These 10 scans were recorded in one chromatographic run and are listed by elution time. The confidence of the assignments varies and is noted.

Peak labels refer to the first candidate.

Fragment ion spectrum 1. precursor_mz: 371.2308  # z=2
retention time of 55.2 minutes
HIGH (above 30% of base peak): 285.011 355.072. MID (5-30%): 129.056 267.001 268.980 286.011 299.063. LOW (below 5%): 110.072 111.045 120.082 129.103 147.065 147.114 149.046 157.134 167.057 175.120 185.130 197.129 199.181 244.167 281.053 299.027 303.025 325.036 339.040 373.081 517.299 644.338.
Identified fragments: -
ID: none found

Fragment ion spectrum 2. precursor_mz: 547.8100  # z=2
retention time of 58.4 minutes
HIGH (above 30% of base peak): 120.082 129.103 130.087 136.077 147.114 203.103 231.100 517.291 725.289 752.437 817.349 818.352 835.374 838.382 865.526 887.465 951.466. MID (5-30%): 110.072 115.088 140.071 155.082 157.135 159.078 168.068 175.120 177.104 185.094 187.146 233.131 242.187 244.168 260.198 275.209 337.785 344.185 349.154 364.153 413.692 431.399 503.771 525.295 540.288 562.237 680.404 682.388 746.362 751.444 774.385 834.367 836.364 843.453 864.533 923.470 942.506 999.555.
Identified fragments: -
ID: unknown

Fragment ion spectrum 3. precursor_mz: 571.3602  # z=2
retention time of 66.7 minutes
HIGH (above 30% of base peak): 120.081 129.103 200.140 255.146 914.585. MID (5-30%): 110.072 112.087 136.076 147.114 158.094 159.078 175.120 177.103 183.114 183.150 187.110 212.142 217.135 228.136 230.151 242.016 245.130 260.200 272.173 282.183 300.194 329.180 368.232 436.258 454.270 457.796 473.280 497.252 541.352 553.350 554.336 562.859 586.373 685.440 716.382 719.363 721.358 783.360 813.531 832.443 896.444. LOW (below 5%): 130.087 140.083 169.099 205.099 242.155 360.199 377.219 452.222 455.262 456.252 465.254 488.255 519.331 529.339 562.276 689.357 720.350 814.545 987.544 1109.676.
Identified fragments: 112.087 -> imm R-NH3, 158.094 -> y1-NH3, 175.120 -> y1, 200.140 -> a2, 228.136 -> b2, 329.180 -> b3, 360.199 -> y3, 456.252 -> y4-NH3, 457.796 -> y8(2+), 473.280 -> y4, 586.373 -> y5, 685.440 -> y6, 813.531 -> y7, 914.585 -> y8
ID: NITKVLIANR
Estimated confidence: secure
Close rivals: none

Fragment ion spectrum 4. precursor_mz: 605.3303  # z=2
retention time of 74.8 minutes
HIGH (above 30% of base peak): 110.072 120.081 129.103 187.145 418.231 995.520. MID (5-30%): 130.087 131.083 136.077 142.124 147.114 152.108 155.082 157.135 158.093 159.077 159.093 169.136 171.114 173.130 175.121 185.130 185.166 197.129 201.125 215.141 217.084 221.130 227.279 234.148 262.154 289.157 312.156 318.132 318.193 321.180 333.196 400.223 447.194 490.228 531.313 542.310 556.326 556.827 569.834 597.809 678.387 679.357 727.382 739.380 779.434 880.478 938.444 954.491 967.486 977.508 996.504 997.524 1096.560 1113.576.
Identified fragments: 120.081 -> imm F, 129.103 -> y1-H2O, 130.087 -> y1-NH3, 147.114 -> y1, 187.145 -> a2, 197.129 -> b2-H2O, 215.141 -> b2, 217.084 -> internal TD, 234.148 -> y2, 312.156 -> b3-H2O, 318.132 -> internal TDT, 321.180 -> y3, 400.223 -> y4-H2O, 418.231 -> y4, 531.313 -> y5, 678.387 -> y6, 779.434 -> y7, 880.478 -> y8, 977.508 -> y9-H2O, 995.520 -> y9, 1096.560 -> y10
ID: LTDTTFLPSSK
Estimated confidence: probable
Close rivals: none

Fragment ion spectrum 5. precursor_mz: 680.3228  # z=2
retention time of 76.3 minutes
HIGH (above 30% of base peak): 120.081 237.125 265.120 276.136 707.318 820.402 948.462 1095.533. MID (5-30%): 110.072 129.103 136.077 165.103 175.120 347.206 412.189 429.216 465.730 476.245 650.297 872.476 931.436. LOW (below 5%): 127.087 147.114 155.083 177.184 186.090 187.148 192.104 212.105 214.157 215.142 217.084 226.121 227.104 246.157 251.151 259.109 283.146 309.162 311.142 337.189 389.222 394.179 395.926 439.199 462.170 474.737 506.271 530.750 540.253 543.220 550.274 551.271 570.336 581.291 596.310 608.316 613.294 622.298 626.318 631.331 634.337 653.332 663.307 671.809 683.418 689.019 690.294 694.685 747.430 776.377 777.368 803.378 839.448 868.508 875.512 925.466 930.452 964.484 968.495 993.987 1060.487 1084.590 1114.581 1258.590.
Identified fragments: 120.081 -> imm F, 136.077 -> imm Y, 175.120 -> y1, 237.125 -> internal YT-CO, 265.120 -> internal YT, 283.146 -> a2, 311.142 -> b2, 394.179 -> b3-H2O, 412.189 -> b3, 465.730 -> y8-H2O(2+), 474.737 -> y8(2+), 540.253 -> b4, 653.332 -> b5, 671.809 -> precursor-NH3(2+), 690.294 -> y6-NH3, 707.318 -> y6, 803.378 -> y7-NH3, 820.402 -> y7, 930.452 -> y8-H2O, 931.436 -> y8-NH3, 948.462 -> y8
ID: FYTQLDAAQM[Oxidation]R
Estimated confidence: secure
Close rivals: none

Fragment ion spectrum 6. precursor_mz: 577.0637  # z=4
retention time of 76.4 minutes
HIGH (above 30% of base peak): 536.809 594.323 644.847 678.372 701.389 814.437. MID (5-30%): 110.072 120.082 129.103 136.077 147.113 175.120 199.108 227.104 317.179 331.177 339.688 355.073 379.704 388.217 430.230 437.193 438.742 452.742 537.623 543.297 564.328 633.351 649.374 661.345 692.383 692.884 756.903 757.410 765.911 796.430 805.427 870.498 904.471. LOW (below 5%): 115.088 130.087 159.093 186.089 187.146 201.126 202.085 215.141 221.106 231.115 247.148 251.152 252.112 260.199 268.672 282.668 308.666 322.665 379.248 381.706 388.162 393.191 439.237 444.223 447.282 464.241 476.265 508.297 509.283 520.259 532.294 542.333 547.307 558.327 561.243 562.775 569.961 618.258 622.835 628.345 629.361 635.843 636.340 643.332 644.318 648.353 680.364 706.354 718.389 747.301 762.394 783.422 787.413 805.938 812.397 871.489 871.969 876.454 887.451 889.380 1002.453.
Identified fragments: 110.072 -> imm H, 175.120 -> y1, 186.089 -> internal NA, 187.146 -> internal LT-CO, 199.108 -> internal PE-CO, 215.141 -> internal LT, 227.104 -> internal PE, 247.148 -> b4(2+), 251.152 -> internal IH, 252.112 -> internal HN, 282.668 -> b5(2+), 331.177 -> b6-NH3(2+), 339.688 -> b6(2+), 379.248 -> b3, 379.704 -> b7-NH3(2+), 388.217 -> b7(2+), 430.230 -> y11(3+), 437.193 -> internal HNAN, 444.223 -> b8-NH3(2+), 452.742 -> b8(2+), 476.265 -> b4-NH3, 508.297 -> y8(2+), 509.283 -> b9(2+), 536.809 -> y9(2+), 543.297 -> y14(3+), 547.307 -> b5-NH3, 558.327 -> y4-NH3, 564.328 -> b5, 594.323 -> y10(2+), 629.361 -> y5-NH3, 635.843 -> y11-H2O(2+), 636.340 -> y11-NH3(2+), 644.847 -> y11(2+), 661.345 -> b6-NH3, 678.372 -> b6, 692.383 -> y12-H2O(2+), 692.884 -> y12-H2O(2+) M+1, 701.389 -> y12(2+), 756.903 -> y13-H2O(2+), 757.410 -> b7-H2O, 765.911 -> y13(2+), 805.427 -> y14-H2O(2+), 814.437 -> y14(2+), 870.498 -> y7-NH3, 887.451 -> b8-NH3, 904.471 -> b8
ID: KIHNANPELTDGQIQAMLRR
Estimated confidence: secure
Close rivals: none

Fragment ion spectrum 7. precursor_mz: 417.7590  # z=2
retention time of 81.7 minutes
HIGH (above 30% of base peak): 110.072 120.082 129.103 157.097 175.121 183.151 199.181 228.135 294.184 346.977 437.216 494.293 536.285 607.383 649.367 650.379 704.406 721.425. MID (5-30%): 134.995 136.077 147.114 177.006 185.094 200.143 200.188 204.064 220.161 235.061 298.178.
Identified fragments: 120.082 -> imm F, 129.103 -> y1-H2O, 147.114 -> y1, 200.143 -> a2, 228.135 -> b2, 294.184 -> y2, 494.293 -> y4, 607.383 -> y5, 704.406 -> y6-NH3, 721.425 -> y6
ID: INLTVFK
Estimated confidence: probable
Close rivals: none

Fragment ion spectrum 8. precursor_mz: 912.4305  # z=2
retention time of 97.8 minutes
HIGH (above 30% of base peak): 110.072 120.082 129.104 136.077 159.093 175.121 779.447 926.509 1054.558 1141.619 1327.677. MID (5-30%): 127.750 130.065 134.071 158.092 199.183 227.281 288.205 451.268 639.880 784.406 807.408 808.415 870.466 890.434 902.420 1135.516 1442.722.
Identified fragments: 120.082 -> imm F, 136.077 -> imm Y, 158.092 -> y1-NH3, 159.093 -> imm W, 175.121 -> y1, 288.205 -> y2, 451.268 -> y3, 779.447 -> y6, 926.509 -> y7, 1054.558 -> y8, 1141.619 -> y9, 1327.677 -> y10, 1442.722 -> y11
ID: MSYDWSQFNTLYLR
Estimated confidence: secure
Close rivals: none

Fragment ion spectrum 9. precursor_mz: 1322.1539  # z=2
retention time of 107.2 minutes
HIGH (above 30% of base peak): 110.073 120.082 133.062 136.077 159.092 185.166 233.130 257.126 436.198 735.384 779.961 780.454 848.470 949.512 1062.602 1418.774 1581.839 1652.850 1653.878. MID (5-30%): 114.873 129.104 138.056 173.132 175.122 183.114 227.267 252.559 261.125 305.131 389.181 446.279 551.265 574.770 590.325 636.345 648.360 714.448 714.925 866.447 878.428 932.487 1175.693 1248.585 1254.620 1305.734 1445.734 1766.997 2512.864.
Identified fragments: 136.077 -> imm Y, 175.122 -> y1, 436.198 -> y3, 648.360 -> y5, 735.384 -> y6, 848.470 -> y7, 932.487 -> y8-NH3, 949.512 -> y8, 1653.878 -> y14
ID: GSGMIAGESSLAYEEIVTISLVTC[Carbamidomethyl]R
Estimated confidence: probable
Close rivals: none

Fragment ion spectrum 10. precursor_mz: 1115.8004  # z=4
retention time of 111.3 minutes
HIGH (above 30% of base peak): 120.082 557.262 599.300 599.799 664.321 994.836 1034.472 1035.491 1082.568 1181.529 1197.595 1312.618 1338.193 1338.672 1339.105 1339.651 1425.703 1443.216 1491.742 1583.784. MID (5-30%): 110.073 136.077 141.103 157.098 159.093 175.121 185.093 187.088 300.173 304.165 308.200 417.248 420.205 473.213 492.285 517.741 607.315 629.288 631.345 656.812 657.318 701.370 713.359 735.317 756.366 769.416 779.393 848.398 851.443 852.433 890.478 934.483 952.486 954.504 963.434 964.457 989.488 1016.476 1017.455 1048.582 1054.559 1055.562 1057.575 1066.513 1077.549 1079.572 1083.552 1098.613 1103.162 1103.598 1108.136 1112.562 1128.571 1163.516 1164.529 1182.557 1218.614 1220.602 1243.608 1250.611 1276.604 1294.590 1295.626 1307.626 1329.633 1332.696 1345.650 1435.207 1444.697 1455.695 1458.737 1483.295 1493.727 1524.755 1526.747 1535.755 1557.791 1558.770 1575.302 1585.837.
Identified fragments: 110.073 -> imm H, 120.082 -> imm F, 136.077 -> imm Y, 157.098 -> internal PS-CO, 159.093 -> imm W, 175.121 -> y1, 185.093 -> internal PS, 300.173 -> b2, 308.200 -> internal PPL, 420.205 -> y3, 492.285 -> internal PSPPL, 557.262 -> y4, 599.300 -> y10(2+), 599.799 -> y10(2+) M+1, 607.315 -> internal PPLPSD, 629.288 -> b5-H2O, 656.812 -> y11(2+), 713.359 -> y12(2+), 769.416 -> y6, 934.483 -> y16(2+), 954.504 -> y8, 963.434 -> b8, 994.836 -> y26(3+), 1016.476 -> b9-H2O, 1017.455 -> b9-NH3, 1034.472 -> b9, 1066.513 -> y18(2+), 1082.568 -> y9, 1163.516 -> b10-H2O, 1164.529 -> b10-NH3, 1181.529 -> b10, 1197.595 -> y10, 1276.604 -> b11-H2O, 1294.590 -> b11, 1312.618 -> y11, 1329.633 -> y23-NH3(2+), 1425.703 -> y12, 1443.216 -> y25(2+), 1491.742 -> y26(2+), 1524.755 -> y13, 1526.747 -> y27-NH3(2+), 1575.302 -> y28-NH3(2+), 1583.784 -> y28(2+)
ID: LWESMSTQAFLPSPPLPSDMLTYTELVLDDQGQLVHMNR
Estimated confidence: secure
Close rivals: none

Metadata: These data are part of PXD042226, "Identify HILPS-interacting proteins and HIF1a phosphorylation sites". Organism(s): Homo sapiens. The study investigates how the hypoxia-induced long non-coding RNA HILPS promotes cell survival under hypoxia. Proteins bound to biotinylated sense HILPS RNA were compared with an antisense RNA control by pull-down and mass spectrometry. In a separate experiment, in vitro kinase reactions of recombinant GST-HIF1a with active PLK1 (T210D) or kinase-dead PLK1 (K82R) were analysed to map HIF1a phosphorylation sites. Sample details: material: RNA pull-down eluate; treatment: bait: biotinylated sense HILPS RNA. Proteins were digested with trypsin. How were the spectra acquired? On Q Exactive, using HCD.